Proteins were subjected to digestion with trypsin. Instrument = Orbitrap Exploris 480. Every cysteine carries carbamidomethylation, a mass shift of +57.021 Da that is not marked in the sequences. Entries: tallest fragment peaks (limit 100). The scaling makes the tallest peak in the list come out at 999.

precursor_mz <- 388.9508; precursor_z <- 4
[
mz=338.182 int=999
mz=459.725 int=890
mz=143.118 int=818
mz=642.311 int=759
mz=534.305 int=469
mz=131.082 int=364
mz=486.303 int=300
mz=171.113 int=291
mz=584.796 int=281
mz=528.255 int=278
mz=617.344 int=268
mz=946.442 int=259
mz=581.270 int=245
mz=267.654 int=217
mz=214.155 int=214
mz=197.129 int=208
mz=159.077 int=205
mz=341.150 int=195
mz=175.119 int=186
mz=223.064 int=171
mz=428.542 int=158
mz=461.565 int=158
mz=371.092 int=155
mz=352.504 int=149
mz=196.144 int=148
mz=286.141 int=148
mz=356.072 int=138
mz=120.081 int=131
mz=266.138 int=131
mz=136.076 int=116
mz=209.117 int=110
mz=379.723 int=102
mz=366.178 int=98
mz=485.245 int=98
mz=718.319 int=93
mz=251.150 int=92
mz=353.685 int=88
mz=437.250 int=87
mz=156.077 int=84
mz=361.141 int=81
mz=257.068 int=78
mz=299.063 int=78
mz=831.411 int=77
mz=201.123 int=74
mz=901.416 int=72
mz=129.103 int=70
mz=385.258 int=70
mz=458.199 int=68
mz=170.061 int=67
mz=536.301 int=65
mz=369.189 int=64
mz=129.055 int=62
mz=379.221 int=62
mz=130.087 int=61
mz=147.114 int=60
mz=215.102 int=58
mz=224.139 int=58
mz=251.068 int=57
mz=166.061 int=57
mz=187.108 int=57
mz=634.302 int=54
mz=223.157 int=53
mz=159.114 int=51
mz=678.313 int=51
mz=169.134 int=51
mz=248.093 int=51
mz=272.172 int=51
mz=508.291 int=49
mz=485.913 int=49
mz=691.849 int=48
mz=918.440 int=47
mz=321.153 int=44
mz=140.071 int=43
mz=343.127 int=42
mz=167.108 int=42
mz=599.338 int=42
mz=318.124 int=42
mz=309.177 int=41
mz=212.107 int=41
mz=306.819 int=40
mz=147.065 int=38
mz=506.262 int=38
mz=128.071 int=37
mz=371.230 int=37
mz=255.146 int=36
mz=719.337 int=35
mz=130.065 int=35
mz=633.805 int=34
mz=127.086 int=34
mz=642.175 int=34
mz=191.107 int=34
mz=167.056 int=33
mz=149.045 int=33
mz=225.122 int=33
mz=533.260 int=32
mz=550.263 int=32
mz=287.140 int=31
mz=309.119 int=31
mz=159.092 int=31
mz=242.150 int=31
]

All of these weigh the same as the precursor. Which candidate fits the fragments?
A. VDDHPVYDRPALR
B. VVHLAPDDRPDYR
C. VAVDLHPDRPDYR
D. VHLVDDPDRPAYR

C.

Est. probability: 99%
Peak annotations:
ion	m/z
imm(Y)	136.076
a2	143.118
b2	171.113
y1	175.119
internal-VD-CO	187.108
internal-VD	215.102
internal-LH-CO	223.157
internal-LH	251.150
internal-AVD	286.141
y7^3	306.819
b6-H2O^2	309.177
y2-NH3	321.153
y2	338.182
y8^3	352.504
y5^2	353.685
internal-DLH	366.178
internal-PDR	369.189
y10^3	428.542
y7^2	459.725
y11^3	461.565
y12^3	485.245
y8^2	528.255
y4	550.263
internal-PDRPD	581.270
y9^2	584.796
b6-H2O	617.344
y10-NH3^2	633.805
y10^2	642.311
y11^2	691.849
y7-NH3	901.416
y7	918.440